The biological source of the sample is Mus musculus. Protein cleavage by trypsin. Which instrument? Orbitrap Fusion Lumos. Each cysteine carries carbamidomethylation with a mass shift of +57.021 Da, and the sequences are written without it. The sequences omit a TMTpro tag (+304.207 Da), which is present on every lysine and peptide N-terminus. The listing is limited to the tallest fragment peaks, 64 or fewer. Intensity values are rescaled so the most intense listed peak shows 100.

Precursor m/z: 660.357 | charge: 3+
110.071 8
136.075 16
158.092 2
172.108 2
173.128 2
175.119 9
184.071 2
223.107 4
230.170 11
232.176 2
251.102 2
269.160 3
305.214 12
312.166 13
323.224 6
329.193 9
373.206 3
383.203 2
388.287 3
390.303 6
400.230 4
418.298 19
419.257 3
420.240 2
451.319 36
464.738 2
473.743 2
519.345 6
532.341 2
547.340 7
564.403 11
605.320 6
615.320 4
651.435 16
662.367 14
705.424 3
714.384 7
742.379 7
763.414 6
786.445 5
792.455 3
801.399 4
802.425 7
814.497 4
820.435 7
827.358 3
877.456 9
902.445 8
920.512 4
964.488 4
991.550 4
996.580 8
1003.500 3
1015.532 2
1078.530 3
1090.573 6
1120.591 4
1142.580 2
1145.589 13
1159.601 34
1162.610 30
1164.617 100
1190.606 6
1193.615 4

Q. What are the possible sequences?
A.
  IEDTGGSGGSYSIK (0.99)

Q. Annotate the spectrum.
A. immonium Y 136.075; tag ion 305.214; a1 390.303; b1 418.298; y1 451.319; a2 519.345; b2 547.340; y2 564.403; y3 651.435; b3 662.367; b4 763.414; b5-H2O 802.425; y4 814.497; b5 820.435; b6 877.456; b7 964.488; b8-H2O 1003.500; b9 1078.530
Probable second peptide in the scan: LTWSQAPGR (2+), giving y1 175.119; y3 329.193; y4 400.230; y6 615.320; b3 705.424; b4 792.455; y7 801.399; y8 902.445; b5 920.512; b6 991.550